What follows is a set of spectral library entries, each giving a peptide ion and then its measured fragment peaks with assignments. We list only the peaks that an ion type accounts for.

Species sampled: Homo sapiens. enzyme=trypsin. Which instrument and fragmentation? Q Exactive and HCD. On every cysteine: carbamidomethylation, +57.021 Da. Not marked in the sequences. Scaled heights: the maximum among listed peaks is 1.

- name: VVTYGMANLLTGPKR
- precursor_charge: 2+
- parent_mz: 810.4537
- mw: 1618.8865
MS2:
{136.076, 0.136} [immonium Y]
{171.149, 0.472} [a2]
{175.119, 0.246} [y1]
{199.144, 0.516} [b2]
{201.123, 0.069} [internal VT]
{226.155, 0.047} [internal PK]
{237.123, 0.213} [internal TY-CO]
{265.118, 0.078} [internal TY]
{282.181, 0.170} [b3-H2O]
{300.191, 0.267} [b3]
{322.140, 0.138} [internal TYG]
{421.207, 0.044} [internal VTYG]
{457.288, 0.244} [y4]
{558.335, 0.295} [y5]
{579.326, 0.116} [y11++]
{660.856, 0.208} [y12++]
{671.419, 0.319} [y6]
{702.373, 0.042} [y13-H2O++]
{702.867, 0.072} [y13-NH3++]
{711.381, 0.584} [y13++]
{760.914, 0.098} [y14++]
{784.505, 0.212} [y7]
{801.442, 0.117} [precursor-H2O++]
{898.547, 0.410} [y8]
{969.582, 0.658} [y9]
{1100.626, 0.344} [y10]
{1140.616, 0.105} [y11-NH3]
{1157.645, 1.000} [y11]
{1320.706, 0.474} [y12]
{1404.725, 0.073} [y13-NH3]
{1421.755, 0.610} [y13]
//
How sure: 0.99

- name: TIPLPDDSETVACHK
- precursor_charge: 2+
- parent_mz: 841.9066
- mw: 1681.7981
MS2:
{110.072, 0.073} [immonium H]
{129.102, 0.185} [y1-H2O]
{143.118, 0.023} [internal VA-CO]
{147.113, 0.042} [y1]
{171.113, 0.087} [internal VA]
{183.149, 0.493} [internal IP-CO]
{187.144, 0.323} [a2]
{211.144, 0.236} [internal IP]
{213.087, 0.044} [internal PD]
{215.139, 0.116} [b2]
{266.161, 0.042} [y2-H2O]
{284.171, 0.042} [y2]
{284.197, 0.200} [a3]
{312.192, 0.075} [b3]
{328.114, 0.061} [internal PDD]
{415.145, 0.026} [internal PDDS]
{444.201, 0.076} [y3]
{515.239, 0.141} [y4]
{523.734, 0.027} [y9++]
{544.189, 0.040} [internal PDDSE]
{614.305, 0.052} [y5]
{620.766, 0.128} [y11-H2O++]
{629.771, 1.000} [y11++]
{686.313, 0.088} [y12++]
{715.353, 0.098} [y6]
{734.839, 0.136} [y13++]
{844.401, 0.036} [y7]
{931.429, 0.110} [y8]
{1046.457, 0.112} [y9]
{1161.481, 0.097} [y10]
{1240.526, 0.062} [y11-H2O]
{1258.535, 0.891} [y11]
{1371.618, 0.047} [y12]
{1468.673, 0.179} [y13]
//
How sure: 0.99

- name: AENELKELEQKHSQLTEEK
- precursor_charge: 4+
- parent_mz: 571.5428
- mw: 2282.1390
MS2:
{102.055, 0.428} [immonium E]
{110.071, 0.172} [immonium H]
{129.102, 0.759} [y1-H2O]
{130.086, 0.159} [y1-NH3]
{147.113, 0.257} [y1]
{173.092, 1.000} [a2]
{201.087, 0.501} [b2]
{215.139, 0.073} [internal LT]
{216.098, 0.150} [internal SQ]
{226.082, 0.113} [internal EN-H2O]
{242.186, 0.055} [internal LK]
{244.093, 0.274} [internal EN]
{258.145, 0.253} [y2-H2O]
{276.155, 0.258} [y2]
{357.177, 0.105} [internal NEL]
{444.173, 0.053} [b4]
{486.244, 0.186} [y8++]
{506.245, 0.161} [y4]
{550.292, 0.059} [y9++]
{576.305, 0.055} [y14+++]
{605.809, 0.099} [y10-NH3++]
{613.997, 0.119} [y15+++]
{614.327, 0.177} [y15+++ M+1]
{619.331, 0.117} [y5]
{669.835, 0.113} [y11-H2O++]
{678.839, 0.112} [y11++]
{695.026, 0.506} [y17+++]
{735.382, 0.202} [y12++]
{738.041, 0.176} [y18+++]
{747.384, 0.096} [y6]
{790.898, 0.159} [y13-H2O++]
{799.903, 0.308} [y13++]
{814.388, 0.059} [b7]
{834.419, 0.287} [y7]
{854.948, 0.053} [y14-H2O++]
{855.451, 0.068} [y14-H2O++ M+1]
{863.951, 0.249} [y14++]
{920.492, 0.131} [y15++]
{971.478, 0.280} [y8]
//
How sure: 0.99

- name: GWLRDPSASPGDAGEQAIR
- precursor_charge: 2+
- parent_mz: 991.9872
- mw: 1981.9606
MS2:
{175.119, 0.234} [y1]
{244.108, 0.079} [b2]
{271.176, 0.028} [y2-NH3]
{487.299, 0.174} [y4]
{513.292, 0.107} [b4]
{611.294, 0.033} [b5-NH3]
{628.319, 0.977} [b5]
{673.360, 0.031} [y6]
{744.398, 0.966} [y7]
{839.384, 0.028} [b17-H2O++]
{841.413, 0.030} [y8-H2O]
{870.436, 0.039} [y17++]
{883.439, 0.069} [b8]
{953.447, 0.031} [b9-NH3]
{970.469, 0.125} [b9]
{982.981, 0.230} [precursor-H2O++]
{983.479, 0.309} [precursor-NH3++]
{996.472, 0.033} [y10-NH3]
{1013.501, 0.177} [y10]
{1100.530, 0.096} [y11]
{1171.571, 0.049} [y12]
{1239.574, 0.814} [b12]
{1258.591, 0.030} [y13]
{1310.611, 0.037} [b13]
{1338.637, 0.033} [y14-NH3]
{1355.654, 1.000} [y14]
{1452.667, 0.073} [y15-H2O]
{1470.677, 0.122} [y15]
{1496.674, 0.132} [b15]
{1780.853, 0.040} [a18]
{1808.863, 0.090} [b18]
//
How sure: 0.99

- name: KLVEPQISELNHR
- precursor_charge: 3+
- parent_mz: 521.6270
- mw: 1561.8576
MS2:
{101.071, 0.092} [immonium Q]
{102.055, 0.040} [immonium E]
{110.071, 0.047} [immonium H]
{175.119, 0.168} [y1]
{185.165, 0.058} [internal LV-CO]
{189.087, 0.029} [internal SE-CO]
{201.123, 0.053} [internal IS]
{213.160, 0.043} [internal LV]
{217.082, 0.036} [internal SE]
{224.175, 0.031} [b2-H2O]
{226.118, 0.268} [internal PQ]
{242.186, 0.033} [b2]
{270.156, 0.030} [y4++]
{312.177, 0.066} [y2]
{323.244, 0.030} [b3-H2O]
{325.671, 0.036} [y5-H2O++]
{339.203, 0.058} [b6-H2O++]
{341.255, 0.050} [b3]
{348.208, 0.035} [b6++]
{378.193, 0.101} [y6++]
{426.219, 0.180} [y3]
{434.735, 0.036} [y7++]
{452.286, 0.069} [b4-H2O]
{453.266, 0.045} [b4-NH3]
{470.297, 0.227} [b4]
{490.250, 0.052} [y8-NH3++]
{538.286, 0.031} [y9-H2O++]
{538.778, 0.033} [y9-NH3++]
{539.305, 0.291} [y4]
{547.290, 0.281} [y9++]
{567.351, 0.072} [b5]
{602.806, 0.053} [y10-H2O++]
{650.331, 0.032} [y5-H2O]
{668.346, 0.271} [y5]
{677.398, 0.049} [b6-H2O]
{678.381, 0.074} [b6-NH3]
{695.407, 0.388} [b6]
{737.368, 0.054} [y6-H2O]
{738.353, 0.060} [y6-NH3]
{755.378, 1.000} [y6]
{808.494, 0.049} [b7]
{868.462, 0.341} [y7]
{979.493, 0.046} [y8-NH3]
{996.518, 0.039} [y8]
{1093.573, 0.112} [y9]
//
How sure: 0.99